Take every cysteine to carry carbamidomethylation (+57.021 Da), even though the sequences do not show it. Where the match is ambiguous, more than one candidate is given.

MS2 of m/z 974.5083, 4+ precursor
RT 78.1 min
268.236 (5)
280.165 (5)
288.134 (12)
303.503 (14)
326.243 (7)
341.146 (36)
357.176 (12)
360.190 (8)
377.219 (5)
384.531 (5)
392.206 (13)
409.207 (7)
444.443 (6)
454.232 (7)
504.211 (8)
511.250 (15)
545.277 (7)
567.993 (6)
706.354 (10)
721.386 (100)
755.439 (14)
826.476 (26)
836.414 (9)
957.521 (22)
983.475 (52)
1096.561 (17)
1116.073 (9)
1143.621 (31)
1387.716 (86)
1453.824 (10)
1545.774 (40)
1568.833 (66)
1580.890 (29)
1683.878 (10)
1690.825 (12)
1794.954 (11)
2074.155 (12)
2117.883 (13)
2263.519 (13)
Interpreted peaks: y4 = 511.25, y6 +PI = 721.39, y7 +D = 836.41, y8 +F = 983.48, y9 +I = 1096.56, b3 +VLI = 326.24, b11 = 1143.62, b15 = 1580.89, b30-H2O++ = 1683.88, internal-PNE = 341.15, internal-NEI = 357.18, internal-PVY = 360.19
Top candidate: VLISDSLATSRPVIQPVYYPNEINEIFDPISYNK, probability 0.60
Precursor neutral mass: 3894.004 Da

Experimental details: Source species: Schistosoma mansoni. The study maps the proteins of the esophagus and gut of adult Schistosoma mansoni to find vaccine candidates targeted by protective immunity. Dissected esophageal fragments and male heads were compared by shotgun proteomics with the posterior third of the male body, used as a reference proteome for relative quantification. Conditions of this sample: material: esophageal fragment; time: adult, 45 days after mouse infection. The digesting enzyme was trypsin.